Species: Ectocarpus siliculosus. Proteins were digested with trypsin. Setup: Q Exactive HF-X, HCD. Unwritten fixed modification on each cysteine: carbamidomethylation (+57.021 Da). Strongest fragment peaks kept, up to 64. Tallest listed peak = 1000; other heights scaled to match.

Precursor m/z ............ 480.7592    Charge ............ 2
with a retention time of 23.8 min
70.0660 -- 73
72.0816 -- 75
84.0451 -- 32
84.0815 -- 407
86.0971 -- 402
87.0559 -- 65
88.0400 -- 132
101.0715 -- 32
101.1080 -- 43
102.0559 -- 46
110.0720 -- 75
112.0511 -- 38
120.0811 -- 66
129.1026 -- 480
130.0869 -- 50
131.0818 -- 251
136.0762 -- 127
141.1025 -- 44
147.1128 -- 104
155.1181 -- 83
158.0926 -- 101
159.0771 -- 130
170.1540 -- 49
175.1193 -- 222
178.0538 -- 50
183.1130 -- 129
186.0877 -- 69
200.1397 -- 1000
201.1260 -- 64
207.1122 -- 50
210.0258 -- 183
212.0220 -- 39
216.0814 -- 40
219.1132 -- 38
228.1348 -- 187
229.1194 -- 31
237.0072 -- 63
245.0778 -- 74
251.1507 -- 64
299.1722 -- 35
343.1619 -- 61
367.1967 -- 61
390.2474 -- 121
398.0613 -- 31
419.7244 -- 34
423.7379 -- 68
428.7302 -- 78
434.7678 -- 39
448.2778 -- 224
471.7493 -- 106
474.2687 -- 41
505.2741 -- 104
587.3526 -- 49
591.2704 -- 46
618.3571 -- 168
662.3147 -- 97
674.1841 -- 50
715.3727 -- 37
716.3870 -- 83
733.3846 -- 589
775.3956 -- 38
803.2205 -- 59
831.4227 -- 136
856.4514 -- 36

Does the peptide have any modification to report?
No, none.

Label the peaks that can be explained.
175.1193 y1; 390.2474 y3; 505.2741 y4; 618.3571 y5; 733.3846 y6; 367.1967 y6 2+; 423.7379 y7 2+; 228.1348 b2; 343.1619 b3; 158.0926 y1-NH3; 715.3727 y6-H2O; 87.0559 a1; 200.1397 a2; 229.1194 int ID; 84.0815 K-NH3 immonium; 86.0971 L/I immonium; 88.0400 D immonium; 101.1080 K immonium

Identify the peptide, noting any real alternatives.
NIDLDSKR - 99%

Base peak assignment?
Peak at m/z 200.1397, assigned a2: the first 2 residues (NI), charge 1+, minus CO.

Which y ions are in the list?
y1, y3, y4, y5, y6 and y7.

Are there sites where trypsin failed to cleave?
Missed after K7; count 1.

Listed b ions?
b2 and b3.